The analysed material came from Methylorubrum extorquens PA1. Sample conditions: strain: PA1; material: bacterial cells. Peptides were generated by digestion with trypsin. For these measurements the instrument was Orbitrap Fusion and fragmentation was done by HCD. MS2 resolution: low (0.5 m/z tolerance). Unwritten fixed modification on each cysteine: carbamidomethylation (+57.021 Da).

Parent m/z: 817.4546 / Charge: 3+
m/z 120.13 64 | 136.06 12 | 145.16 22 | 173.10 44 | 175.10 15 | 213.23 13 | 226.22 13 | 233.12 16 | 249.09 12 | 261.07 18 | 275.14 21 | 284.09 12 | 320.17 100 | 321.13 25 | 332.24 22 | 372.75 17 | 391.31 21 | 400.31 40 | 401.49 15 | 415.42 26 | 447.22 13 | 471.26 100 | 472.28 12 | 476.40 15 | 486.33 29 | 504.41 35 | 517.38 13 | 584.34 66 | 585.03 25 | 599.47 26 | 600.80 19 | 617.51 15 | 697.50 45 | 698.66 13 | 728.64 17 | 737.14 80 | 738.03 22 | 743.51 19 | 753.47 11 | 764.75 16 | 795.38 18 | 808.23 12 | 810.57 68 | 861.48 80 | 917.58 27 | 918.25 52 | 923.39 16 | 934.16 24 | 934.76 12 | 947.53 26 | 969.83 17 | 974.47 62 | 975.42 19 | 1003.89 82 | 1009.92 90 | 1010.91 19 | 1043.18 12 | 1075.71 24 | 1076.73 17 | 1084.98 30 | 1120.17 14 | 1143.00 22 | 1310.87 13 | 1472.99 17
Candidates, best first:
- TAFIALITFPDGKQSYILAPQR: 0.99
Modified residues: none; Calculated mass: 2449.3369 Da; Precursor error: +2.1 ppm; Share of listed intensity explained: 56%; Backbone bonds with an ion: 13 of 21; Source protein: Large ribosomal subunit protein uL2 (rplB, A9W4Q4); Position in protein: 89-110; Observed mass: 2449.342 Da
Marked peaks:
120.13 imm. F
136.06 imm. Y
145.16 a2
173.10 b2
175.10 y1
320.17 b3
400.31 y3
471.26 y4
472.28 y4+i
486.33 b5-H2O
504.41 b5
584.34 y5
599.47 b6-H2O
617.51 b6
697.50 y6
698.66 y6+i
737.14 y13²⁺
743.51 b14-H2O²⁺
810.57 y14²⁺
917.58 y16²⁺
934.16 b17²⁺
947.53 y8
974.47 y17²⁺
1009.92 y18²⁺
1075.71 y9 or b10